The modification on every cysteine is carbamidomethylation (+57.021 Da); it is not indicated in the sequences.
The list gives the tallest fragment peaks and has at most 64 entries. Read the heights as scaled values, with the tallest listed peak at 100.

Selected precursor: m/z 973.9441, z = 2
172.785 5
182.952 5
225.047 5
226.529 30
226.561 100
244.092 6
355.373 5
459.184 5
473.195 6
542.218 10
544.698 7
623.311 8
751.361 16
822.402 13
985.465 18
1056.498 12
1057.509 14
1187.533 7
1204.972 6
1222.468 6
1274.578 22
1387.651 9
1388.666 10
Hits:
* DGAGSATLSMAYAGAEFAEK | near certain, 99%
Modifications: none
Matched intensity: 46%
Bond coverage: 10 of 19
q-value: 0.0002
Observed mass: 1945.874 Da
Stretches of unproven order: D1-A3, G4-A6, G14-A15, E16-K20
Peak labels: 244.092 [b3] | 459.184 [b6] | 542.218 [b7-H2O] | 623.311 [y5] | 751.361 [y7] | 822.402 [y8] | 985.465 [y9] | 1056.498 [y10] | 1057.509 [y10+i] | 1187.533 [y11] | 1274.578 [y12] | 1387.651 [y13] | 1388.666 [y13+i]

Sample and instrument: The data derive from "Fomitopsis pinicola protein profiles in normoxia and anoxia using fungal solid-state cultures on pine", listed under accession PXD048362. Species: Fomitopsis pinicola. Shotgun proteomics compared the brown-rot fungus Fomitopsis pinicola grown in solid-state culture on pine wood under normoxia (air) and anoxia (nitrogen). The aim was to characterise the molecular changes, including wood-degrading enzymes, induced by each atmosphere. Protease: trypsin. Instrument: Orbitrap Exploris 480.